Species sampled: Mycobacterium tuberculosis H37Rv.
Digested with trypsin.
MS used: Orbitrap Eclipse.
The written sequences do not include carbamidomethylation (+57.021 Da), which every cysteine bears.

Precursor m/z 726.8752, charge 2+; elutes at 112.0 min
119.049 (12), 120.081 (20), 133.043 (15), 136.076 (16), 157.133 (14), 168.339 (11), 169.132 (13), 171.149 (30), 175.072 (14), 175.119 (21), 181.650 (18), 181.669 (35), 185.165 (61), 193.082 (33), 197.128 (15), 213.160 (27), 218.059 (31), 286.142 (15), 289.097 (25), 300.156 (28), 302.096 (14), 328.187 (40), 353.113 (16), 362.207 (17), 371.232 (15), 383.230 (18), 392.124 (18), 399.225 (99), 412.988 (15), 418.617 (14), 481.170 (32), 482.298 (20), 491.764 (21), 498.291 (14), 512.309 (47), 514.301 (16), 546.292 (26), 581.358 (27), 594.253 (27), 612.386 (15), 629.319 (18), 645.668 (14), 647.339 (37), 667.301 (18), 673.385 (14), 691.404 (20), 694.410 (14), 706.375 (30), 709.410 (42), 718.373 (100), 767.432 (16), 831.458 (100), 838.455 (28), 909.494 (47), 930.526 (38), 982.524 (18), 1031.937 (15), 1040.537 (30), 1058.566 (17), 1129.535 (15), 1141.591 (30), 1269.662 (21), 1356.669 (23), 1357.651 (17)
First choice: IVDAIVTFLAGCSS
Chance of being right: 99%
Modified residues: only the fixed ones
Monoisotopic mass: 1451.7330 Da
Error: +1.9 ppm
Explained intensity: 33%
Backbone bonds with an ion: 8 of 13
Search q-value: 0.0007
Protein's organism: Mycobacterium tuberculosis
Matched peaks: 120.081 [imm. F]; 133.043 [imm. C(cam)]; 175.072 [y2-18]; 185.165 [a2]; 193.082 [y2]; 213.160 [b2]; 286.142 [VDA internal]; 289.097 [AGC internal]; 300.156 [DAI internal]; 328.187 [b3]; 353.113 [y3]; 362.207 [TFL internal]; 371.232 [a4]; 392.124 [y4-18]; 399.225 [b4]; 481.170 [y5]; 512.309 [b5]; 594.253 [y6]; 694.410 [b7-18]
Probably mixed in: VVPVSVVVTGADGAVIATLEER [z=3] - 175.119 [y1]; 482.298 [b5]; 546.292 [y4]; 647.339 [y5]; 718.373 [y6]; 831.458 [y7]; 930.526 [y8]